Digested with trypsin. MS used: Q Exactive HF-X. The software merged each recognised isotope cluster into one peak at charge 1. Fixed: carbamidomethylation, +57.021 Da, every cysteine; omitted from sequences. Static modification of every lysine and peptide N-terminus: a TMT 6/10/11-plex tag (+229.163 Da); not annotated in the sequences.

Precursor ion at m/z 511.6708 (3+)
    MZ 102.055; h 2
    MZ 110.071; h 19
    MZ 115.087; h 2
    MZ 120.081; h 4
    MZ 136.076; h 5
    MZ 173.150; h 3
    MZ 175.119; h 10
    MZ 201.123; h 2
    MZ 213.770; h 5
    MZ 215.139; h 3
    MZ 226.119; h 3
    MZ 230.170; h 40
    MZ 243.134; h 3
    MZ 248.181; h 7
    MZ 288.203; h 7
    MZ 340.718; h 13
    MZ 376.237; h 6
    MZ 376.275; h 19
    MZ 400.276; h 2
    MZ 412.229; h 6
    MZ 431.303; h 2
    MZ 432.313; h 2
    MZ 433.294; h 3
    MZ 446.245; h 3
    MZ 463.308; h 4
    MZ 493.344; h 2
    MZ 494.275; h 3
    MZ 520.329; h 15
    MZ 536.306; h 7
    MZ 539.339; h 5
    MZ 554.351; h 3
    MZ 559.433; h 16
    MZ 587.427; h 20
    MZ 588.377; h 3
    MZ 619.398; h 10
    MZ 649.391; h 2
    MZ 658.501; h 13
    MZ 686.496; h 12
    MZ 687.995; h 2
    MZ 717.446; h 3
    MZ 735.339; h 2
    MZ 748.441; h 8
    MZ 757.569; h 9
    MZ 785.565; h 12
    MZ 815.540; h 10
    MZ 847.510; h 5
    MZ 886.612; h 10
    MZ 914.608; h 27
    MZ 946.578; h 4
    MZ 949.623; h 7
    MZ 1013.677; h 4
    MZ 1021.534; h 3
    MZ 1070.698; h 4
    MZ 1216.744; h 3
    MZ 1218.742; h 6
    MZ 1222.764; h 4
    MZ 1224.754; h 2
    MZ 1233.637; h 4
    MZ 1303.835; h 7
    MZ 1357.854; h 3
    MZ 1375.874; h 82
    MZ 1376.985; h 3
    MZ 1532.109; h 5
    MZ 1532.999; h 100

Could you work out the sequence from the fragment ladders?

At charge 3+, a precursor m/z of 511.6708 gives a neutral mass of 1531.991 Da.

Start at 19.018 (water plus a proton) and follow the y series from the C-terminus:
y1 376.275: +357.257 = K(+229.16)
y2 463.308: +87.033 = S
y3 520.329: +57.021 = G
y4 619.398: +99.069 = V
y5 748.441: +129.043 = E
y6 847.510: +99.069 = V
y7 946.578: +99.068 = V
From the last y ion to the whole peptide (MH+): 586.42 = K(+229.16) with the terminal +229.16

b fragments, read from the N-terminus, starting with one proton (1.007):
b1 587.427: +586.420 = K(+229.16) with the terminal +229.16
b2 686.496: +99.069 = V
b3 785.565: +99.069 = V
b4 914.608: +129.043 = E
b5 1013.677: +99.069 = V
b6 1070.698: +57.021 = G
From the final b ion to the full peptide (MH+, water subtracted): 444.29 = a gap consistent with K(+229.16) + S

The peptide comes out as KVVEVGSK, calculated mass 1531.991 Da.

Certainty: almost certain
Marked peaks: [(1532.999, "prec+"), (230.170, "cleaved tag"), (914.608, "b4+"), (587.427, "b1+"), (376.275, "y1+"), (559.433, "a1+"), (520.329, "y3+"), (658.501, "a2+"), (686.496, "b2+"), (785.565, "b3+"), (886.612, "a4+"), (619.398, "y4+"), (757.569, "a3+"), (748.441, "y5+"), (847.510, "y6+"), (1013.677, "b5+"), (463.308, "y2+"), (1070.698, "b6+"), (946.578, "y7+"), (102.055, "immonium E")]